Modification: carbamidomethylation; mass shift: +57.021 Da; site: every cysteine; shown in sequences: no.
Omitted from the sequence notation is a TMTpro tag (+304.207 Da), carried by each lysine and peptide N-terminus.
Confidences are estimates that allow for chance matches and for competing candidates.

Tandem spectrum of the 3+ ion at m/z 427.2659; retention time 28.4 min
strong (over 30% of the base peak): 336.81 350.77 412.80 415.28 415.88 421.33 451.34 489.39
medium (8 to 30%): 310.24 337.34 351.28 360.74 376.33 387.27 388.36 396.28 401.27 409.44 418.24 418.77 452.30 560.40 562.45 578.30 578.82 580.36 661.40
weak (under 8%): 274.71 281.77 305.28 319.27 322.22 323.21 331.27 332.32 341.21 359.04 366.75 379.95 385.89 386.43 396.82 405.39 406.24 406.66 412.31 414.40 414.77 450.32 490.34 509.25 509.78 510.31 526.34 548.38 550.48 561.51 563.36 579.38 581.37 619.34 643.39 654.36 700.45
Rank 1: SPATAPK
Estimated probability: 0.50
Alternative assignments: TPGTAPK (prob. 0.10)
Measured neutral mass: 1278.776 Da
Labelled peaks for the leading candidate: y3(2+) (310.24); y4(2+) (360.74); y5(2+) (396.28); b6(2+) (415.28); prec-18(3+) (421.33); y1 (451.34); y1 13C (452.30); b2 (489.39); b2 13C (490.34); y2 (548.38); b3 (560.40); b3 13C (561.51); b4 (661.40)

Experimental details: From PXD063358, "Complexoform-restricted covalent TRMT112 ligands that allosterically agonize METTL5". Origin (species): Homo sapiens. Ramos cells treated with competitors (50 µM, 3 h) then alkyne probes (10 µM, 1 h); lysate click-conjugated to biotin-azide, streptavidin-enriched, on-bead trypsin digest, TMT labelled, fractionated; C18 nanoLC, Orbitrap MS3-based TMT quantification. Sample details: strain: Ramos; material: cells; extract: streptavidin enrichment of probe-labelled proteins (protein-directed ABPP); method: TMT multiplex, MS3, Orbitrap; multiplexed conditions: DMSO or competitors FWG-1A, FWG-1B, FWG-2A, FWG-2B (50 µM, 3 h) followed by alkyne probes FWG-3A, FWG-3B, FWG-4A, FWG-4B (10 µM, 1 h); fraction: 07. Protein digestion was performed with trypsin. These are CID spectra. MS2 resolution: low (0.5 m/z tolerance).